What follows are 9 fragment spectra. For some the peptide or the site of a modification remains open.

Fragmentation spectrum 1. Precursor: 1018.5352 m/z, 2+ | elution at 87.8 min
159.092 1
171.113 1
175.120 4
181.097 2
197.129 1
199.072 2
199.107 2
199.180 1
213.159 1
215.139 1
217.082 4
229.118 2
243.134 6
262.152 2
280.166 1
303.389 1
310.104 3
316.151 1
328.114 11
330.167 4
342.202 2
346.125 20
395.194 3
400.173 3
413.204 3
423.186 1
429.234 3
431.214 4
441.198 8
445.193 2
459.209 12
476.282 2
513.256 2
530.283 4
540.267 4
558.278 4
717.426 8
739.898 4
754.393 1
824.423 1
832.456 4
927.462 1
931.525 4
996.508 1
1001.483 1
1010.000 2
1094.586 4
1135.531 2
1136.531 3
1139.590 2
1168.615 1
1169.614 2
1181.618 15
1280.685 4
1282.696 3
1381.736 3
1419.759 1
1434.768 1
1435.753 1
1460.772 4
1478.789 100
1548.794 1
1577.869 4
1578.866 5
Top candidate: LFGAVEHLQ(deam)LANSYGLFR (likely)
Peak assignments: 175.120 -> y1; 927.462 -> y8; 1169.614 -> y10; 1282.696 -> y11; 1419.759 -> y12; 1548.794 -> y13; 824.423 -> y14^2+; 754.393 -> b7; 996.508 -> b9; 1381.736 -> b13; 1010.000 -> precursor-NH3^2+

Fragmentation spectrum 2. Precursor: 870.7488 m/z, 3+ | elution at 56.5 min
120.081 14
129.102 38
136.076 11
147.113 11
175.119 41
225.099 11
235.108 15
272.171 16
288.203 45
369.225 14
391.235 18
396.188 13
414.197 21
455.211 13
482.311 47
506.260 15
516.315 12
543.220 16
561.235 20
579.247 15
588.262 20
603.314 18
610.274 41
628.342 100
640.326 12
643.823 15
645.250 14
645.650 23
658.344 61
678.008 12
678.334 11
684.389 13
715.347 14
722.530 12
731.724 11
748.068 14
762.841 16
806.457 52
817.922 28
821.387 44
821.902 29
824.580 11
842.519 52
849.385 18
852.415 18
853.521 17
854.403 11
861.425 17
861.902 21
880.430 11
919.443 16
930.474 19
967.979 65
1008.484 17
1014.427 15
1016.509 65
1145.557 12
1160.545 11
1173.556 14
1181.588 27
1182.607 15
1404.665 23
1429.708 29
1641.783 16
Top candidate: SATTAM(ox)PPPVPN(deam)GNLHQHDPQDLR (probable)
Monoisotopic mass: 2609.2292 Da | Precursor error: -1.8 ppm
Peak assignments: 175.119 -> y1; 288.203 -> y2; 628.342 -> y5; 880.430 -> y7; 1008.484 -> y8; 1145.557 -> y9; 1429.708 -> y12; 715.347 -> y12^2+; 1641.783 -> y14; 821.387 -> y14^2+; 919.443 -> y16^2+; 967.979 -> y17^2+; 1016.509 -> y18^2+; 579.247 -> b6; 678.334 -> y11-NH3^2+; 861.902 -> y15-H2O^2+; 414.197 -> b5-H2O; 561.235 -> b6-H2O; 391.235 -> internal PPPV; 506.260 -> internal PPVPN(deam); 603.314 -> internal PPPVPN(deam)

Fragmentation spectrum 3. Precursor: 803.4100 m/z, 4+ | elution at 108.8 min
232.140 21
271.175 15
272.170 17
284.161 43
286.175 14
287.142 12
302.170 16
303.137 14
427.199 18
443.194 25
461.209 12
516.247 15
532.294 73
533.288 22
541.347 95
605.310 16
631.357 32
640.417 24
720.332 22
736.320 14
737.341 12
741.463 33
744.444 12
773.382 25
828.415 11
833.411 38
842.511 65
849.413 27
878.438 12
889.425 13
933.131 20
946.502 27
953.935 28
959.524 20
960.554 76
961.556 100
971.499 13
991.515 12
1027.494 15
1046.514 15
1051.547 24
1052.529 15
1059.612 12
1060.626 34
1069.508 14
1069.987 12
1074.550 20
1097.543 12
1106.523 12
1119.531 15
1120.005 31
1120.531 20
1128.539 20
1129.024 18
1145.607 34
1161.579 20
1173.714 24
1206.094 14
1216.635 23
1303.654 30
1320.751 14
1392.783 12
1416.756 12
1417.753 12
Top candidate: STLLSNLAGVYSEVAAYEFTTLTTVPGVIR plus a calcium ion in place of two protons (+37.947 Da), site not determined (possible)
Peak assignments: 541.347 -> y5; 271.175 -> y5^2+; 640.417 -> y6; 741.463 -> y7; 842.511 -> y8; 1046.514 -> y19^2+; 1206.094 -> y22^2+; 302.170 -> b3; 1416.756 -> y13-NH3; 1119.531 -> y20-NH3^2+; 284.161 -> b3-H2O; 1417.753 -> y13-NH3 M+1

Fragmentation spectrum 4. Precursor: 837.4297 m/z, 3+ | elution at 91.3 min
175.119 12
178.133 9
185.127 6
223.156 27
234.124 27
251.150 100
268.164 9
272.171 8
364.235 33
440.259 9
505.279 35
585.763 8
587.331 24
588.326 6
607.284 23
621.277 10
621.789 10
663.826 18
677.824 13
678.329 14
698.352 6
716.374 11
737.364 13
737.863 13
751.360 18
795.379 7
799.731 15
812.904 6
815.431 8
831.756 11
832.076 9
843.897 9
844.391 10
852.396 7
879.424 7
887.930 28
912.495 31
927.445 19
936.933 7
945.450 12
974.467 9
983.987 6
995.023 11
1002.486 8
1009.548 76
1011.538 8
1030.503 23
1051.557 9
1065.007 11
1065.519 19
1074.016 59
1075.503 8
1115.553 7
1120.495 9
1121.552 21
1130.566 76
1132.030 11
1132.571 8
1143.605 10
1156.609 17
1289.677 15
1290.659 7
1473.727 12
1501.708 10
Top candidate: LHLSGIDANPNALFPPVEFPAPR and a potassium ion in place of a proton (+37.956 Da), position not fixed by the fragments (probable)
Peak assignments: 175.119 -> y1; 272.171 -> y2; 440.259 -> y4; 587.331 -> y5; 716.374 -> y6; 815.431 -> y7; 912.495 -> y8; 1009.548 -> y9; 505.279 -> y9^2+; 1156.609 -> y10; 945.450 -> y17^2+; 1030.503 -> y19^2+; 1074.016 -> y20^2+; 1130.566 -> y21^2+; 799.731 -> y22^3+; 251.150 -> b2; 364.235 -> b3; 585.763 -> b11^2+; 621.277 -> b12^2+; 677.824 -> b13^2+; 1501.708 -> b14; 751.360 -> b14^2+; 698.352 -> y6-H2O; 936.933 -> y17-NH3^2+; 1065.007 -> y20-H2O^2+; 1065.519 -> y20-NH3^2+; 1121.552 -> y21-H2O^2+; 223.156 -> a2; 1473.727 -> a14; 831.756 -> precursor-NH3^3+; 185.127 -> internal AL; 678.329 -> b13^2+ M+1

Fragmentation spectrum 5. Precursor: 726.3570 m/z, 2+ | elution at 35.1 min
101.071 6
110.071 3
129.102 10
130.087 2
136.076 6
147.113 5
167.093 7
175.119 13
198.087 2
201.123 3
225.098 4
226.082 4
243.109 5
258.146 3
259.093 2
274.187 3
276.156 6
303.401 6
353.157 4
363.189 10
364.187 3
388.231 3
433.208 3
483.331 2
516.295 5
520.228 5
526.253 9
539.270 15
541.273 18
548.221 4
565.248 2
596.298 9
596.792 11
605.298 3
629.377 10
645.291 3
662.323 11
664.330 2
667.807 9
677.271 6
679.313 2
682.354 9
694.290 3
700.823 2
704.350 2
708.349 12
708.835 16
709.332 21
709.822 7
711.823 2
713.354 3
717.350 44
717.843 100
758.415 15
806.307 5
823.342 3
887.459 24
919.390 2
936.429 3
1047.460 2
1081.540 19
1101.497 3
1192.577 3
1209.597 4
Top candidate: QNQH(cam)EELQNVR (probable)
Monoisotopic mass: 1450.6913 Da | Precursor error: +5.6 ppm
Peak assignments: 175.119 -> y1; 274.187 -> y2; 388.231 -> y3; 629.377 -> y5; 758.415 -> y6; 887.459 -> y7; 1081.540 -> y8; 541.273 -> y8^2+; 1209.597 -> y9; 605.298 -> y9^2+; 662.323 -> y10^2+; 243.109 -> b2; 565.248 -> b4; 694.290 -> b5; 1192.577 -> y9-NH3; 596.298 -> y9-H2O^2+; 596.792 -> y9-NH3^2+; 225.098 -> b2-H2O; 226.082 -> b2-NH3; 353.157 -> b3-H2O; 548.221 -> b4-NH3; 806.307 -> b6-NH3; 919.390 -> b7-NH3; 101.071 -> a1; 717.350 -> precursor-H2O^2+; 717.843 -> precursor-NH3^2+; 259.093 -> internal EE; 110.071 -> immonium H

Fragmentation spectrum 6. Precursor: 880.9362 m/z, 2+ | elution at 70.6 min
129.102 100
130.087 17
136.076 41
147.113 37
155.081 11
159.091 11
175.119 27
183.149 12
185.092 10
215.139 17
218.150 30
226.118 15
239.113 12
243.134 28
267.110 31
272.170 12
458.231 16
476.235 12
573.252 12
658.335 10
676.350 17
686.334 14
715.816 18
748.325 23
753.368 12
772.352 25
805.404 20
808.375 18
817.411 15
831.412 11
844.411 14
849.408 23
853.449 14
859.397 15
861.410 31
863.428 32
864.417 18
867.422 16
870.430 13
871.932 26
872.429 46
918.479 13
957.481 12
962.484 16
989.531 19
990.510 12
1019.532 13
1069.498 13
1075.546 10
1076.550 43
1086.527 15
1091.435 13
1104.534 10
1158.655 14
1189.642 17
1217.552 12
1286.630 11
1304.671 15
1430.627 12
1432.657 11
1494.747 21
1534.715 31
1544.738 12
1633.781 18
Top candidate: HETEQFPAEPLELAK plus a sodium ion in place of a proton (+21.982 Da), site not determined (possible)
Peak assignments: 147.113 -> y1; 218.150 -> y2; 989.531 -> y9; 1494.747 -> y13; 267.110 -> b2; 1091.435 -> b9; 1430.627 -> b12; 715.816 -> b12^2+; 772.352 -> b13^2+; 129.102 -> y1-H2O; 130.087 -> y1-NH3; 239.113 -> a2

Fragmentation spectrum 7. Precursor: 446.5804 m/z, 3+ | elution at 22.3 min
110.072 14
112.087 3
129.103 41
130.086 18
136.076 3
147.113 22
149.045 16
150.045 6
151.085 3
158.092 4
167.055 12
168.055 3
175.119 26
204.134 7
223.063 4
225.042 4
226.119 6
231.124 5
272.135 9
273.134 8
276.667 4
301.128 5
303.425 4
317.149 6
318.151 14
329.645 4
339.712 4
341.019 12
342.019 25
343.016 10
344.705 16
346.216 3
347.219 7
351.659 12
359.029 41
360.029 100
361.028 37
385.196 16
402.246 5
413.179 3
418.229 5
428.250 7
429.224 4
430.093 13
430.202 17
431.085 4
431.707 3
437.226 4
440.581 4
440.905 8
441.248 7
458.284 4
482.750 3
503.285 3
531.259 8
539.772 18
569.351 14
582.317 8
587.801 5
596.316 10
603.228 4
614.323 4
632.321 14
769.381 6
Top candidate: (cam)-RLNKHEENLK (possible); RLNK(cam)HEENLK (unlikely)
Localization is not certain.
Peak assignments for the first candidate: 147.113 -> y1; 503.285 -> y4; 632.321 -> y5; 769.381 -> y6; 385.196 -> y6^2+; 441.248 -> b3; 569.351 -> b4; 418.229 -> b6^2+; 482.750 -> b7^2+; 539.772 -> b8^2+; 596.316 -> b9^2+; 129.103 -> y1-H2O; 130.086 -> y1-NH3; 614.323 -> y5-H2O; 276.667 -> b4-NH3^2+; 344.705 -> b5-H2O^2+; 531.259 -> b8-NH3^2+; 587.801 -> b9-NH3^2+; 440.581 -> precursor-H2O^3+; 440.905 -> precursor-NH3^3+; 110.072 -> immonium H; 112.087 -> immonium R-NH3

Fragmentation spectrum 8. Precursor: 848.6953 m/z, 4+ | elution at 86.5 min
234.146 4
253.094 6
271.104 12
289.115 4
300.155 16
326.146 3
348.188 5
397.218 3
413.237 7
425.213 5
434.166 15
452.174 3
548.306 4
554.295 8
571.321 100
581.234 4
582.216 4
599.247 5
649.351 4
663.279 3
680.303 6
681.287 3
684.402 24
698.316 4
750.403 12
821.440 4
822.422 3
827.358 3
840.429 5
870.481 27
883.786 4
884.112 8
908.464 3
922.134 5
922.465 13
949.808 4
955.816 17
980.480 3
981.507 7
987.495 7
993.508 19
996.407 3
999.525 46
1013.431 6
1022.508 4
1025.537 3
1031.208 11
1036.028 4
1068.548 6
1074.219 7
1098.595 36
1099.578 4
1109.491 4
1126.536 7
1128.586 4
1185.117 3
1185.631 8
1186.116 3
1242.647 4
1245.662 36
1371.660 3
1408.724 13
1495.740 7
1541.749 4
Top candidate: GIEILTDMSRPVELSDRETLLNSATTSLNSK isolated at M+1 (probable)
Monoisotopic mass: 3389.7348 Da
Peak assignments: 234.146 -> y2; 348.188 -> y3; 548.306 -> y5; 649.351 -> y6; 750.403 -> y7; 821.440 -> y8; 908.464 -> y9; 1022.508 -> y10; 883.786 -> y24^3+; 922.134 -> y25^3+; 955.816 -> y26^3+; 993.508 -> y27^3+; 1031.208 -> y28^3+; 1074.219 -> y29^3+; 300.155 -> b3; 413.237 -> b4; 1128.586 -> b20^2+; 1185.117 -> b21^2+; 922.465 -> y25^3+ M+1

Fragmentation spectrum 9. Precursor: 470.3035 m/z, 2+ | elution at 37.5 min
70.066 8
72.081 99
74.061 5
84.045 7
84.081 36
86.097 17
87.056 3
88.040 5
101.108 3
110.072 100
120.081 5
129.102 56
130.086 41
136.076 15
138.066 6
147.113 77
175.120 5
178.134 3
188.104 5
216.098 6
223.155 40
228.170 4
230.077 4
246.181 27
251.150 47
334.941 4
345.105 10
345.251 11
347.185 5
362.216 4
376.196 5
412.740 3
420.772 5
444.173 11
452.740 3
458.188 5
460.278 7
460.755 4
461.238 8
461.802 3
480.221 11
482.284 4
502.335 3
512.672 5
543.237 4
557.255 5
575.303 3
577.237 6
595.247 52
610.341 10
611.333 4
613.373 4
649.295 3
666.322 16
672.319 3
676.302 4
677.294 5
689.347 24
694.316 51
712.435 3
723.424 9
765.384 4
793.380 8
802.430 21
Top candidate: not identified

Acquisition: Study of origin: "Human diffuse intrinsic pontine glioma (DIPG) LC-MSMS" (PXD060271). Source species: Homo sapiens. Enzymatic digestion was performed using trypsin. Acquisition details: instrument Q Exactive HF, fragmentation HCD.